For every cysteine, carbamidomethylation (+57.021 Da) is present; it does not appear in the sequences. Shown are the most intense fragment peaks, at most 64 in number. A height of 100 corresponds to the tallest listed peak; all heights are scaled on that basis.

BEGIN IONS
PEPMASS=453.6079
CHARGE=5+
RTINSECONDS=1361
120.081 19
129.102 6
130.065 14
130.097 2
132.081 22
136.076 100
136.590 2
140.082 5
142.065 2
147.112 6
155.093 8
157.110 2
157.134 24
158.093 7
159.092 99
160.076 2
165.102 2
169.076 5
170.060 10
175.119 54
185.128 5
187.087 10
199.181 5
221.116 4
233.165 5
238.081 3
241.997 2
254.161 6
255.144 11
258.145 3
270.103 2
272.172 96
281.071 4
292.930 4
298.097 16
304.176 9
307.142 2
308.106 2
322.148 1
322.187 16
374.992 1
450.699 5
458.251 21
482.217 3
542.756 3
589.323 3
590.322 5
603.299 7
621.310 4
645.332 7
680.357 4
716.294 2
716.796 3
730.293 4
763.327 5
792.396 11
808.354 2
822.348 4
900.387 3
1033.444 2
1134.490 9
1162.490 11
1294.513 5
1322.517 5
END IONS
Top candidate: AIHCPRPHDFEN[-17.0265]GEYWPR (prob. 0.70)
Observed mass: 2263.003 Da
Peaks accounted for:
- 175.119: y1
- 272.172: y2
- 136.590: y2 2+
- 458.251: y3
- 621.310: y4
- 1033.444: y8
- 716.796: y11 2+
- 185.128: b2
- 322.187: b3
- 482.217: b4
- 542.756: b9 2+
- 822.348: b14 2+
- 157.110: y1-H2O
- 158.093: y1-NH3
- 254.161: y2-H2O
- 255.144: y2-NH3
- 221.116: y3-NH3 2+
- 603.299: y4-H2O
- 1162.490: y9-H2O
- 304.176: b3-H2O
- 157.134: a2
- 270.103: internal HC-CO
- 298.097: internal HC
- 120.081: F immonium
- 136.076: Y immonium
- 159.092: W immonium

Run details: The sample was sourced from Homo sapiens. Recorded for this sample: material: serum; clinical group: HLA-conferred type 1 diabetes risk. Cleaved with trypsin. Acquired on Q Exactive HF with HCD.